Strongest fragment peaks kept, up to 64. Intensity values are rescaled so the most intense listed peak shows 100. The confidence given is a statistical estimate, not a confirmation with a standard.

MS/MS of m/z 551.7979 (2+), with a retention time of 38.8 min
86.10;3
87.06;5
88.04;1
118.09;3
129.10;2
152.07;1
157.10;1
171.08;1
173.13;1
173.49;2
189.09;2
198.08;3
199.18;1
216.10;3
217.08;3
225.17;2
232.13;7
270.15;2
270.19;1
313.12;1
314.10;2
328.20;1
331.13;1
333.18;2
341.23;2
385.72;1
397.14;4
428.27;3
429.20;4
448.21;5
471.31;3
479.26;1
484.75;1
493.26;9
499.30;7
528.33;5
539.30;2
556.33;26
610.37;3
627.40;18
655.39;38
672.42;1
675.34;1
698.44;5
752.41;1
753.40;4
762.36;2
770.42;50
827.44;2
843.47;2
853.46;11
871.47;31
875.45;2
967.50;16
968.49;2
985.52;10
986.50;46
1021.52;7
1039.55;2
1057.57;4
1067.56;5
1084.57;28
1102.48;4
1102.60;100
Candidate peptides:
* RLASAGVDTNV, 99%
PTMs: none | Calculated monoisotopic mass: 1101.5778 Da | Intensity explained: 74% | Cleavages seen: 9 of 10 | Protein: Chromatin assembly factor 1 subunit B (CHAF1B, Q13112) | Location: 31-41 | Neutral mass: 1101.581 Da | Order not fixed by the main ion series: R1-L2
Fragment assignments: 118.09 y1; 232.13 y2; 333.18 y3; 448.21 y4; 675.34 y7; 762.36 y8; 270.19 b2; 341.23 b3; 428.27 b4; 499.30 b5; 556.33 b6; 655.39 b7; 328.20 b7^2; 770.42 b8; 385.72 b8^2; 871.47 b9; 985.52 b10; 493.26 b10^2; 539.30 b6-NH3; 752.41 b8-H2O; 753.40 b8-NH3; 853.46 b9-H2O; 967.50 b10-H2O; 968.49 b10-NH3; 471.31 a5; 528.33 a6; 627.40 a7; 843.47 a9; 1102.60 parent; 129.10 int GV-CO; 157.10 int GV; 189.09 int DT-CO; 216.10 int TN; 217.08 int DT; 313.12 int DTN-H2O; 331.13 int DTN; 86.10 immonium L/I; 87.06 immonium N; 88.04 immonium D

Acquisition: Species sampled: Homo sapiens. Note that the peptides were measured with no protease digestion. MS instrument: Orbitrap Fusion.